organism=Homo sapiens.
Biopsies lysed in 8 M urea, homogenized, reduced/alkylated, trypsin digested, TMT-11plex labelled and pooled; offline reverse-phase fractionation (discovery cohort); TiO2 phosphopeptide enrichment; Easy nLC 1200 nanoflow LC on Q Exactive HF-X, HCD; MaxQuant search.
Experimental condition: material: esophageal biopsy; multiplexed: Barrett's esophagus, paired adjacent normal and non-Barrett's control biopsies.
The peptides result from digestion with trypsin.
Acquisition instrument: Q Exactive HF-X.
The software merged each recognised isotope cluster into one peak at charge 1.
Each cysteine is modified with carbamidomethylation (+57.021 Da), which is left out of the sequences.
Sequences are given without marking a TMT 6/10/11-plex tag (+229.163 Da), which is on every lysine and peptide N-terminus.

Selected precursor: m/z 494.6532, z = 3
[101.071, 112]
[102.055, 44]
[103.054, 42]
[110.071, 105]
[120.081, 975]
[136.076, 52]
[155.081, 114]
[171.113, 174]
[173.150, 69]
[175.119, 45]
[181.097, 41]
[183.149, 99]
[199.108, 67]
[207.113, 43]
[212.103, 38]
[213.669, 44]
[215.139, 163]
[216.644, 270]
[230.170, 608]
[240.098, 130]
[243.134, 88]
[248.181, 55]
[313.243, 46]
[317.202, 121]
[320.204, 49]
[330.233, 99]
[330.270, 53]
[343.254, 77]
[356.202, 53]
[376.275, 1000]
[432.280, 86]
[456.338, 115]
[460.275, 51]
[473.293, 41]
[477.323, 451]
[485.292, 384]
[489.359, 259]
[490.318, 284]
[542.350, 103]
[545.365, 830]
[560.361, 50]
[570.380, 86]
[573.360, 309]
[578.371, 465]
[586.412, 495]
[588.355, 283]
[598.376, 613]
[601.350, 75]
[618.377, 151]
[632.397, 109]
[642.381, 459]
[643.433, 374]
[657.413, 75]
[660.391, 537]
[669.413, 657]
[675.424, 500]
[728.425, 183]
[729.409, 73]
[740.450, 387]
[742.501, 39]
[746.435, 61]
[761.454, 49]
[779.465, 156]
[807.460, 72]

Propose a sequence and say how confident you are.
SPAIAAVGPIK (99%)

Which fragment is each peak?
cleaved tag (230.170), b1 (317.202), y1 (376.275), b3 (485.292), y2 (489.359), a4 (570.380), y3 (586.412), b4 (598.376), y4 (643.433), b5 (669.413), b6 (740.450), y5 (742.501)

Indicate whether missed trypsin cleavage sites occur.
Count: 0.

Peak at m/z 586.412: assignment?
What appears at m/z 586.412 is y3, namely the last 3 residues (PIK), charge 1+.

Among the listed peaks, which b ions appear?
b1, b3, b4, b5 and b6.

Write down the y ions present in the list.
y1, y2, y3, y4 and y5.